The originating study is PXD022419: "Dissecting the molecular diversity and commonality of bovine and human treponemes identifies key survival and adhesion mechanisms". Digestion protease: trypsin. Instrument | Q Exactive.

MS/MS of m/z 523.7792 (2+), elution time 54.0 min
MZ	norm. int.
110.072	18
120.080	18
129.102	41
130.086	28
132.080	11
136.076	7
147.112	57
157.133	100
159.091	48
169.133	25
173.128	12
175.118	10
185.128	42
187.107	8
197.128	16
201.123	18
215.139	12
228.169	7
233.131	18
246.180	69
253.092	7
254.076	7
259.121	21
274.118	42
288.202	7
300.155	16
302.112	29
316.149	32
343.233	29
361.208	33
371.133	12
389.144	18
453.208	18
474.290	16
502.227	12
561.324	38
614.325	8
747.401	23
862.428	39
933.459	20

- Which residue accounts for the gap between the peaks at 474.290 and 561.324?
  The spacing of 87.034 matches serine (S), whose residue mass is 87.032.

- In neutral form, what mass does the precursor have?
  1045.544 Da = 2 × (m/z − 1.00728).

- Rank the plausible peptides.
  * LADWSIDVK - near certain

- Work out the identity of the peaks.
  147.112 y1 | 246.180 y2 | 361.208 y3 | 474.290 y4 | 561.324 y5 | 747.401 y6 | 862.428 y7 | 933.459 y8 | 185.128 b2 | 300.155 b3 | 129.102 y1-H2O | 130.086 y1-NH3 | 228.169 y2-H2O | 157.133 a2 | 173.128 internal SI-CO | 201.123 internal SI | 274.118 internal WS | 302.112 internal DW | 316.149 internal SID | 371.133 internal DWS-H2O | 389.144 internal DWS | 502.227 internal DWSI | 159.091 immonium W

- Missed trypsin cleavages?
  No missed sites.